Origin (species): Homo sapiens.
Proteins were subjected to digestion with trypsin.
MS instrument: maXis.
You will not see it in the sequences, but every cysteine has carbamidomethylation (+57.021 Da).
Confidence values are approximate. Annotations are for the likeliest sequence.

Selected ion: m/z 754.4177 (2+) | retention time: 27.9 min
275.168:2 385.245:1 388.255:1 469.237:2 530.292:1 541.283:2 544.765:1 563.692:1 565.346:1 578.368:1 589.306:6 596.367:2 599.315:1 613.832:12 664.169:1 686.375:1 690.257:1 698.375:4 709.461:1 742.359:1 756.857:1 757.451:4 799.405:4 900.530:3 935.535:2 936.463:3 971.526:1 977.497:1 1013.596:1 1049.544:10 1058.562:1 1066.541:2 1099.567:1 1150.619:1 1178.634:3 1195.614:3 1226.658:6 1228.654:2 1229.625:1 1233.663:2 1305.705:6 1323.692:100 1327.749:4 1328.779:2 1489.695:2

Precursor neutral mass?
A neutral mass of 1506.821 Da follows from (m/z − 1.00728) × 2.

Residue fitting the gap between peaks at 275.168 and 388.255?
The spacing comes out at 113.087. That corresponds to leucine or isoleucine (L/I), residue mass 113.084.

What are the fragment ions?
{"y(2)": 275.168, "y(3)": 388.255, "y(8)": 971.526, "y(9)": 1058.562, "y(11)": 1226.658, "y(11)++": 613.832, "y(12)": 1323.692, "b(8)": 799.405, "b(12)": 1233.663, "y(12)-H2O": 1305.705}

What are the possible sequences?
1) IAPPASDFLAHIQK	very high